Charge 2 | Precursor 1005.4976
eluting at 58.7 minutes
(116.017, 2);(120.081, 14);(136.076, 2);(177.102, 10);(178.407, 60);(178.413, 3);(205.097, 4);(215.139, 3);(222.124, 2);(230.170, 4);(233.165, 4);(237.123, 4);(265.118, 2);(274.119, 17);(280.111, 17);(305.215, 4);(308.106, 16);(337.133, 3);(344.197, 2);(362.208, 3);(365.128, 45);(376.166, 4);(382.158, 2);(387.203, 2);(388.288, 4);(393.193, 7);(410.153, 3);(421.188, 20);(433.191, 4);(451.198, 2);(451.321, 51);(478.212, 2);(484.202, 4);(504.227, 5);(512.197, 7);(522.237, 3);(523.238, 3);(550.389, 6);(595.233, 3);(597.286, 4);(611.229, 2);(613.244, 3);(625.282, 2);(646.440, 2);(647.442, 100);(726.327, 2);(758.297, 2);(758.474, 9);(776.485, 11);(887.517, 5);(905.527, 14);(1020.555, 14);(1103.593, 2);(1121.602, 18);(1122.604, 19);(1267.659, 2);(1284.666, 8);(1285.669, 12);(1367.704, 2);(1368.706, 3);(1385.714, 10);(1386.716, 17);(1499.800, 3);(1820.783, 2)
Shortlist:
1. GFC[Carbamidomethyl]FITYTDEEPVK[TMTpro] | 0.99
Mods: carbamidomethylation on C3 and a TMTpro tag on K14
Precursor error: +1.5 ppm
Backbone bonds with an ion: 12 of 13
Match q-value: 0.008
Organism: Homo sapiens
Precursor neutral mass: 2008.981 Da
Order not shown by the fragments: G1-F2
Fragment ions: 647.442 is y3 | 451.321 is y1 | 365.128 is b3 | 421.188 is internal C[Carbamidomethyl]FI | 1122.604 is y7 iso1 | 1121.602 is y7 | 1386.716 is y9 iso1 | 280.111 is internal FC[Carbamidomethyl]-CO | 308.106 is internal FC[Carbamidomethyl] | 1020.555 is y6 | 120.081 is imm(F) | 905.527 is y5 | 1285.669 is y8 iso1 | 776.485 is y4 | 1385.714 is y9 | 177.102 is a2 | 758.474 is y4-H2O | 1284.666 is y8 | 512.197 is b4 | 550.389 is y2 | 887.517 is y5-H2O | 484.202 is a4 | 205.097 is b2 | 597.286 is a5 | 237.123 is internal TY-CO | 305.215 is tag ion | 1368.706 is y9-H2O iso1 | 337.133 is a3 | 362.208 is internal FIT | 215.139 is internal IT | 522.237 is internal C[Carbamidomethyl]FIT | 136.076 is imm(Y) | 625.282 is b5 | 1103.593 is y7-H2O | 344.197 is internal FIT-H2O | 726.327 is b6 | 1367.704 is y9-H2O | 265.118 is internal TY

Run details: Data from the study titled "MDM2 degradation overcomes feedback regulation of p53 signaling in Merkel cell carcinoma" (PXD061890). The material is from Homo sapiens. The protease here was trypsin. Setup: Orbitrap Fusion Lumos, HCD.